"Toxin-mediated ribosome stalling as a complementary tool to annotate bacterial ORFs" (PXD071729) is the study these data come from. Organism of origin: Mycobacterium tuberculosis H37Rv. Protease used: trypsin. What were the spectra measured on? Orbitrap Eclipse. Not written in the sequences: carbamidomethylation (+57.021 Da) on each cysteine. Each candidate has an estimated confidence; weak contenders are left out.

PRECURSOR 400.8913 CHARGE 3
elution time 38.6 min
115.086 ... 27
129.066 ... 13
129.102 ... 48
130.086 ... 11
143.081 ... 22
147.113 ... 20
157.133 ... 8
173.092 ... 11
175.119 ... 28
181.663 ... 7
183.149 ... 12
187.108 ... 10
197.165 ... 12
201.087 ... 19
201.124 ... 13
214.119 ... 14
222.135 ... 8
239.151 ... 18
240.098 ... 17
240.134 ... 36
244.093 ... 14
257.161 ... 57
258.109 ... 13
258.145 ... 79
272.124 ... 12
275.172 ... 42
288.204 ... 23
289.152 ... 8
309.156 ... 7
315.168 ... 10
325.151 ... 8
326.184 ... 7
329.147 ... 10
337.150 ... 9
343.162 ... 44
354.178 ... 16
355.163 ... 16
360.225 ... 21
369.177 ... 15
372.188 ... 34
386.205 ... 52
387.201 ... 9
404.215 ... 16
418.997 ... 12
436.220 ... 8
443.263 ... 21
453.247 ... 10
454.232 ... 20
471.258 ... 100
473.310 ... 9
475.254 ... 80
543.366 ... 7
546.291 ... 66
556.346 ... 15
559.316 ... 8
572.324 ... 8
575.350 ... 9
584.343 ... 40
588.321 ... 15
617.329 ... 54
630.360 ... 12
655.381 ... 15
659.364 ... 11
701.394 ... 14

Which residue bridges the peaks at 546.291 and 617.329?
Difference 71.038, in line with alanine (A) (residue mass 71.037).

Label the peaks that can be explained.
m/z 147.113: y1+
m/z 275.172: y2+
m/z 404.215: y3+
m/z 475.254: y4+
m/z 546.291: y5+
m/z 617.329: y6+
m/z 257.161: b2+
m/z 372.188: b3+
m/z 471.258: b4+
m/z 584.343: b5+
m/z 655.381: b6+
m/z 129.102: y1-H2O+
m/z 130.086: y1-NH3+
m/z 258.145: y2-NH3+
m/z 386.205: y3-H2O+
m/z 239.151: b2-H2O+
m/z 240.134: b2-NH3+
m/z 354.178: b3-H2O+
m/z 355.163: b3-NH3+
m/z 453.247: b4-H2O+
m/z 454.232: b4-NH3+
m/z 443.263: a4+
m/z 556.346: a5+
m/z 115.086: internal-AA-CO
m/z 143.081: internal-AA
m/z 173.092: internal-AE-CO
m/z 201.087: internal-AE
m/z 214.119: internal-AAA
m/z 240.098: internal-EQ-H2O
m/z 244.093: internal-QD
m/z 258.109: internal-EQ
m/z 272.124: internal-AAE
m/z 329.147: internal-AEQ
m/z 343.162: internal-QDV

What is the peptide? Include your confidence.
KQDVLAAAEQK
How sure: very strong